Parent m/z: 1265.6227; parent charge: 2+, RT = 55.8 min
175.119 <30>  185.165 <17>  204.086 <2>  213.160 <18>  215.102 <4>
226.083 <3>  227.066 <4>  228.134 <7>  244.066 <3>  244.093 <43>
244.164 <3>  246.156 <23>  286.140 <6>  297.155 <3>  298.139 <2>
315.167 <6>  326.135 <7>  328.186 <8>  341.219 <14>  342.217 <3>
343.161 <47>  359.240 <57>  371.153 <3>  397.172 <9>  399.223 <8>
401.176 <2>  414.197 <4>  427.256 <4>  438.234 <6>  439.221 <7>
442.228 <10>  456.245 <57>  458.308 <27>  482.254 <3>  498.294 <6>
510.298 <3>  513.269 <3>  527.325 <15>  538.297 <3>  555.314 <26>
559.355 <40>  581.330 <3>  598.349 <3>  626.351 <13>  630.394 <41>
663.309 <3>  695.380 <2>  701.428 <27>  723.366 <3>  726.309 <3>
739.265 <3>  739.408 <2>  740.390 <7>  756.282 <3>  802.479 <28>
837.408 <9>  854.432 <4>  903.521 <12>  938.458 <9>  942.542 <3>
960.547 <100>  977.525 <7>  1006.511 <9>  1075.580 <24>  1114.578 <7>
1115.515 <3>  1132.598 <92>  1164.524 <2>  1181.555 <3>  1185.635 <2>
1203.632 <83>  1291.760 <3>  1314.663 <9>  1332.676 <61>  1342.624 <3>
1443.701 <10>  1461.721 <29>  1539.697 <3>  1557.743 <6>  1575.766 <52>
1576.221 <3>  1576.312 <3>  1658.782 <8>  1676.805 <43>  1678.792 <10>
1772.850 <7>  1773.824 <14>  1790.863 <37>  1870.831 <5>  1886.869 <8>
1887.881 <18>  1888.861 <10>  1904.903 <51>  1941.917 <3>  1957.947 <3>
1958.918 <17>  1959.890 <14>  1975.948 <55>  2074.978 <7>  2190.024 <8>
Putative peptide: LVQDVANNTNEEAGDGTTAATVLAR
Certainty: 0.99
Modified residues: none
Elemental formula: C103H172N32O42
Theoretical neutral mass: 2529.2307 Da
Matched intensity: 87%
Bonds covered: 23 of 24
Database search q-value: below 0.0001
From protein: Heat shock protein 60 (DPMN_062056, A0A9D4HIY9)
Protein positions: 102-126
Protein's organism: Dreissena polymorpha
Observed mass: 2529.231 Da
Order taken from the database: L1-V2
Annotation:
175.119 → y1
185.165 → a2
213.160 → b2
215.102 → internal-DV
228.134 → internal-VQ
244.093 → internal-QD
246.156 → y2
286.140 → internal-DVA
341.219 → b3
342.217 → y3-NH3
343.161 → internal-VQD
359.240 → y3
401.176 → internal-ANNT
414.197 → internal-QDVA
438.234 → b4-H2O
439.221 → b4-NH3
442.228 → internal-VQDV
456.245 → b4
458.308 → y4
555.314 → b5
559.355 → y5
626.351 → b6
630.394 → y6
701.428 → y7
723.366 → b7-NH3
740.390 → b7
802.479 → y8
837.408 → b8-NH3
854.432 → b8
903.521 → y9
938.458 → b9-NH3
942.542 → y10-H2O
960.547 → y10
1075.580 → y11
1114.578 → y12-H2O
1132.598 → y12
1181.555 → b11-NH3
1185.635 → y13-H2O
1203.632 → y13
1314.663 → y14-H2O
1332.676 → y14
1443.701 → y15-H2O
1461.721 → y15
1557.743 → y16-H2O
1575.766 → y16
1658.782 → y17-H2O
1676.805 → y17
1772.850 → y18-H2O
1773.824 → y18-NH3
1790.863 → y18
1886.869 → y19-H2O
1887.881 → y19-NH3
1904.903 → y19
1958.918 → y20-NH3
1975.948 → y20
2074.978 → y21
2190.024 → y22

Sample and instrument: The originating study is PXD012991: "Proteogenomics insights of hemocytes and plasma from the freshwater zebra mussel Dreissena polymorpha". Organism(s): Dreissena polymorpha. Digestion was done with trypsin. Acquisition was done on Q Exactive.